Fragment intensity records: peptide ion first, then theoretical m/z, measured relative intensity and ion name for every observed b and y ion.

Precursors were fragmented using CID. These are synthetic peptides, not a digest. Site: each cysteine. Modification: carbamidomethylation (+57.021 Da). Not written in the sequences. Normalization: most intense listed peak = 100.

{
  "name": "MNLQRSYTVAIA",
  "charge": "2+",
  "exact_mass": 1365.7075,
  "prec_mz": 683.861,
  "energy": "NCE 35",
  "Mz": [203.139,246.091,274.176,359.175,373.245,447.219,474.292,487.233,497.742,504.777,547.277,561.319,582.795,618.341,637.356,639.337,643.334,724.388,730.366,880.489,893.430,994.477,1008.547,1093.546,1121.631,1164.583,1235.674],
  "rel_int": [2,1,4,2,2,2,2,2,3,4,10,11,100,16,5,73,6,2,2,5,8,7,2,22,5,22,1],
  "assignment": ["y2","b2","y3","b3","y4","b7²⁺","y5","b4","b8²⁺","y9²⁺","b9²⁺","y10²⁺","b10²⁺","y11²⁺","y6","b11²⁺","b5","y7","b6","y8","b7","b8","y9","b9","y10","b10","y11"]
}

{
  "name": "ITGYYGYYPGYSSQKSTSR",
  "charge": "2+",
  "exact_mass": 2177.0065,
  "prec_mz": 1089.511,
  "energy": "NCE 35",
  "Mz": [450.231,578.326,598.287,599.297,655.309,680.828,706.384,762.360,790.871,793.416,818.372,872.402,880.448,953.934,981.435,982.445,1032.969,1043.512,1100.533,1197.586,1298.573,1360.649,1523.713,1580.734,1743.797],
  "rel_int": [2,2,1,3,1,2,2,1,5,4,5,10,10,5,7,14,6,3,4,100,1,30,6,13,5],
  "assignment": ["y4","y5","b5","y11²⁺","b6","y12²⁺","y6","y13²⁺","y14²⁺","y7","b7","y15²⁺","y8","y16²⁺","b8","y17²⁺","y18²⁺","y9","y10","y11","b11","y12","y13","y14","y15"]
}

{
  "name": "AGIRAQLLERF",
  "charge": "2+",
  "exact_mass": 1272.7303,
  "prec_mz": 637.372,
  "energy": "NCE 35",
  "Mz": [322.187,398.251,451.230,516.801,554.833,564.314,597.347,677.398,710.431,805.457,823.515,876.494,952.557],
  "rel_int": [6,3,2,1,11,100,3,4,6,4,8,10,14],
  "assignment": ["y2","b4","y3","y8²⁺","b10²⁺","y4","b6","y5","b7","y6","b8","y7","b9"]
}

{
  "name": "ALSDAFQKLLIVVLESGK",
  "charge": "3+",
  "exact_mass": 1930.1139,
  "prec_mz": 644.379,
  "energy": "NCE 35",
  "Mz": [204.134,291.166,366.219,420.209,422.761,431.227,458.225,479.303,487.769,533.293,535.845,544.311,599.892,600.853,605.293,632.361,650.387,699.921,731.430,733.352,737.456,756.463,772.974,820.985,830.488,844.514,861.446,864.501,874.004,957.598,974.531,1087.615,1200.699],
  "rel_int": [2,11,5,40,8,2,3,5,18,38,5,61,2,76,2,53,31,100,46,5,2,83,2,40,1,32,4,23,9,7,12,19,5],
  "assignment": ["y2","y3","y7²⁺","y4","y8²⁺","b8²⁺","b5","y9²⁺","b9²⁺","y5","y10²⁺","b10²⁺","y11²⁺","b11²⁺","b6","y6","b12²⁺","b13²⁺","y7","b7","y13²⁺","b14²⁺","y14²⁺","b15²⁺","y15²⁺","y8","b8","b16²⁺","y16²⁺","y9","b9","b10","b11"]
}

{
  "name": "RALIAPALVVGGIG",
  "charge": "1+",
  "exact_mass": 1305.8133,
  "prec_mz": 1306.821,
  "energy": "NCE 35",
  "Mz": [454.314,525.351,622.404,693.441,782.477,806.525,853.514,905.593,1004.661,1061.683,1079.682,1118.704,1231.788],
  "rel_int": [12,21,5,17,17,19,7,33,45,31,7,57,100],
  "assignment": ["b4","b5","b6","b7","y9","b8","y10","b9","b10","b11","y12","b12","b13"]
}

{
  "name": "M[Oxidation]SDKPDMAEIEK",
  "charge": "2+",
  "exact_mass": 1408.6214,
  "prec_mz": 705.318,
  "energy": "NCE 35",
  "Mz": [235.075,276.155,345.642,350.102,360.683,389.239,411.162,466.723,478.197,511.202,518.282,530.771,567.744,575.249,588.284,589.319,631.800,632.265,690.276,821.317,835.387,892.354,932.439,1021.396,1060.534,1134.481,1175.561,1262.593,1263.523],
  "rel_int": [25,27,5,37,33,34,18,3,7,7,38,43,4,8,43,56,18,12,28,21,3,30,4,30,100,45,50,22,49],
  "assignment": ["b2","y2","b6²⁺","b3","y6²⁺","y3","b7²⁺","y8²⁺","b4","b9²⁺","y4","y9²⁺","b10²⁺","b5","y10²⁺","y5","y11²⁺","b11²⁺","b6","b7","y7","b8","y8","b9","y9","b10","y10","y11","b11"]
}

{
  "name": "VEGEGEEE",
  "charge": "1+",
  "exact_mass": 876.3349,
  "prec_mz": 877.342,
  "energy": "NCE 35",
  "Mz": [277.103,415.182,463.167,472.204,592.210,601.246,649.231,730.289,778.274],
  "rel_int": [3,13,10,3,2,29,100,68,7],
  "assignment": ["y2","b4","y4","b5","y5","b6","y6","b7","y7"]
}

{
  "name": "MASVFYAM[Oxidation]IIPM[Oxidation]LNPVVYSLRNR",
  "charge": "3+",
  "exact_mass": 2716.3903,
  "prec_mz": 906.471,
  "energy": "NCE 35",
  "Mz": [404.725,536.254,552.320,609.341,665.883,699.317,739.401,770.354,787.927,844.469,974.529,1010.048,1030.474,1091.579,1143.558,1165.113,1215.125,1258.164,1293.682],
  "rel_int": [2,2,3,3,2,2,1,2,100,48,30,46,5,48,10,51,4,6,1],
  "assignment": ["y6²⁺","b5","y9²⁺","y10²⁺","y11²⁺","b6","y12²⁺","b7","y13²⁺","y14²⁺","y16²⁺","y17²⁺","b9","y18²⁺","b10","y19²⁺","b21²⁺","y21²⁺","y22²⁺"]
}

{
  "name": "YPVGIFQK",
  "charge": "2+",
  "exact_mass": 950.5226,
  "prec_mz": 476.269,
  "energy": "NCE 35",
  "Mz": [147.113,261.123,346.211,360.192,394.737,417.213,422.240,530.297,535.324,592.345,677.366,691.414,788.466,805.424],
  "rel_int": [2,17,8,10,100,3,9,5,4,47,3,45,17,4],
  "assignment": ["y1","b2","y6²⁺","b3","y7²⁺","b4","y3","b5","y4","y5","b6","y6","y7","b7"]
}

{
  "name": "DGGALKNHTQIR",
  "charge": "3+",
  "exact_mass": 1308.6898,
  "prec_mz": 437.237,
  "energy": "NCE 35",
  "Mz": [173.056,175.119,230.077,259.158,288.203,301.114,327.688,384.709,397.201,414.198,416.262,447.725,448.757,505.299,517.309,540.817,569.328,597.839,656.336,768.411],
  "rel_int": [25,17,58,17,17,33,8,25,42,33,100,25,58,83,83,42,58,17,8,8],
  "assignment": ["b2","y1","b3","y4²⁺","y2","b4","y5²⁺","y6²⁺","b8²⁺","b5","y3","b9²⁺","y7²⁺","y8²⁺","y4","y9²⁺","y10²⁺","y11²⁺","b7","y6"]
}

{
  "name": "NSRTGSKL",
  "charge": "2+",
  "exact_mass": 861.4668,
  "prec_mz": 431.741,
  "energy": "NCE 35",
  "Mz": [132.102,202.082,260.197,331.203,347.229,358.183,366.193,374.719,404.250,459.231,505.298,516.253,603.284,661.399,731.379,748.431],
  "rel_int": [11,8,14,5,8,30,100,11,43,8,16,22,95,22,38,3],
  "assignment": ["y1","b2","y2","y6²⁺","y3","b3","b7²⁺","y7²⁺","y4","b4","y5","b5","b6","y6","b7","y7"]
}

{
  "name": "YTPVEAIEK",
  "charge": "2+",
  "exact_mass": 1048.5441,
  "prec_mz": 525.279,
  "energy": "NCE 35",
  "Mz": [276.155,295.163,344.697,362.171,389.239,393.224,443.748,461.239,661.319,688.388,774.403,886.488,903.446],
  "rel_int": [95,5,26,29,5,5,88,100,5,10,81,19,55],
  "assignment": ["y2","y5²⁺","y6²⁺","b3","y3","y7²⁺","y8²⁺","b4","b6","y6","b7","y8","b8"]
}

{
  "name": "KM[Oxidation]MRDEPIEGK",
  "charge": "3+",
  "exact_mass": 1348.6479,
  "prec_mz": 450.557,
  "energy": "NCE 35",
  "Mz": [147.113,167.092,204.134,272.160,282.143,333.177,336.682,339.657,394.195,404.178,407.178,446.261,509.246,537.766,543.314,573.768,602.278,611.284,672.356,678.306,807.349],
  "rel_int": [3,1,56,4,2,3,1,13,2,27,1,2,12,11,26,100,16,85,6,2,3],
  "assignment": ["y1","y3²⁺","y2","y5²⁺","b4²⁺","y3","y6²⁺","b5²⁺","y7²⁺","b6²⁺","b3","y4","b8²⁺","y9²⁺","y5","b9²⁺","b10²⁺","y10²⁺","y6","b5","b6"]
}

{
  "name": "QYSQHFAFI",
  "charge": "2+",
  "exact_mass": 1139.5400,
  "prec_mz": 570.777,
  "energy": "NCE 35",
  "Mz": [279.170,292.129,350.207,379.161,396.177,425.216,431.696,497.276,505.230,507.220,634.335,644.279,762.393,791.347,849.425,862.384,1009.453,1012.489],
  "rel_int": [72,9,5,2,1,7,9,86,100,6,7,5,4,8,24,43,12,1],
  "assignment": ["y2","b2","y3","b3","b6²⁺","y7²⁺","b7²⁺","y4","b8²⁺","b4","y5","b5","y6","b6","y7","b7","b8","y8"]
}